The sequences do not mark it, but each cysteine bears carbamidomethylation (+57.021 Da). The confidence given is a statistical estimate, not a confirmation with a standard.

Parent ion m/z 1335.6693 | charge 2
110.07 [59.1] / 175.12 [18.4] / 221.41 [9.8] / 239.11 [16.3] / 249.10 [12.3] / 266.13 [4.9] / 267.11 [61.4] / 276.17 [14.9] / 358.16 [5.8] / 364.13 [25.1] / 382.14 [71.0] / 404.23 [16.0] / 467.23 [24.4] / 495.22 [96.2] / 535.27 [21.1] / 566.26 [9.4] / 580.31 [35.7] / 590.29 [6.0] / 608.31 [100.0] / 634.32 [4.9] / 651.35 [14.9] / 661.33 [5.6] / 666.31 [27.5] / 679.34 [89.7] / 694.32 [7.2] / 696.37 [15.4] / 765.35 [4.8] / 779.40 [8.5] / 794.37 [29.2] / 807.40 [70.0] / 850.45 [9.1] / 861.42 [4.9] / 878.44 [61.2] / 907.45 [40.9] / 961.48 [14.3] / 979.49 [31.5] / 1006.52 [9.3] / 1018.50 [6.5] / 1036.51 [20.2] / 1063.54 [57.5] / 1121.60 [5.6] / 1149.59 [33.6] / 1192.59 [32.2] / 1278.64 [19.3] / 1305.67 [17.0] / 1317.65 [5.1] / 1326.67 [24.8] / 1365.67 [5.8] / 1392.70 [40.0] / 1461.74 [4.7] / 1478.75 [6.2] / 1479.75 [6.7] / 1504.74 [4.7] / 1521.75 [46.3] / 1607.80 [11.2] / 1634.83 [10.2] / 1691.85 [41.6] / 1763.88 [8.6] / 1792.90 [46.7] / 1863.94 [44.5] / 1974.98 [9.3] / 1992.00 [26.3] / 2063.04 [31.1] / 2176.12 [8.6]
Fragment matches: 175.12 [y_1 +R] | 276.17 [y_2 +T] | 404.23 [y_3 +Q] | 535.27 [y_4 +M] | 666.31 [y_5 +M] | 794.37 [y_6 +Q] | 907.45 [y_7 +L] | 1006.52 [y_8 +V] | 1063.54 [y_9 +G] | 1192.59 [y_10 +E] | 1305.67 [y_11 +L] | 1392.70 [y_12 +S] | 1521.75 [y_13 +E] | 1634.83 [y_14 +I] | 1691.85 [y_15 +G] | 1792.90 [y_16 +T] | 1863.94 [y_17 +A] | 1992.00 [y_18 +Q] | 2063.04 [y_19 +A] | 2176.12 [y_20 +L] | 267.11 [b_2 +HE] | 382.14 [b_3 +D] | 495.22 [b_4 +L] | 608.31 [b_5 +L] | 679.34 [b_6 +A] | 807.40 [b_7 +Q] | 878.44 [b_8 +A] | 979.49 [b_9 +T] | 1036.51 [b_10 +G] | 1149.59 [b_11 +I] | 1278.64 [b_12 +E] | 1365.67 [b_13 +S] | 1478.75 [b_14 +L] | 1607.80 [b_15 +E] | 1763.88 [b_17 +GV] | 1974.98 [y_18-NH3] | 249.10 [b_2-H2O] | 364.13 [b_3-H2O] | 590.29 [b_5-H2O] | 661.33 [b_6-H2O] | 861.42 [b_8-NH3] | 961.48 [b_9-H2O] | 1018.50 [b_10-H2O] | 239.11 [a_2] | 467.23 [a_4] | 580.31 [a_5] | 651.35 [a_6] | 779.40 [a_7] | 850.45 [a_8] | 1121.60 [a_11] | 1326.67 [p-H2O++] | 358.16 [internal-EDL] | 110.07 [immonium H] | 1479.75 [b_14 M+1]
Plausible peptides: {"HEDLLAQATGIESLEGVLQMMQTR": "confident, 99%"}
PTMs: none | Molecular formula: C112H188N32O39S2 | Calculated mass: 2669.3153 Da | Precursor mass error: +3.3 ppm | Bond coverage: 22 of 23 | From protein: Conserved oligomeric Golgi complex subunit 5 (COG5, Q9UP83) | Residues: 114-137 | Organism: Homo sapiens | Neutral mass: 2669.324 Da

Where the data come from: organism=Homo sapiens. Sample details: material: bladder tissue; method: LC-MS/MS, Q Exactive HF. Enzyme: trypsin. Acquired with HCD fragmentation.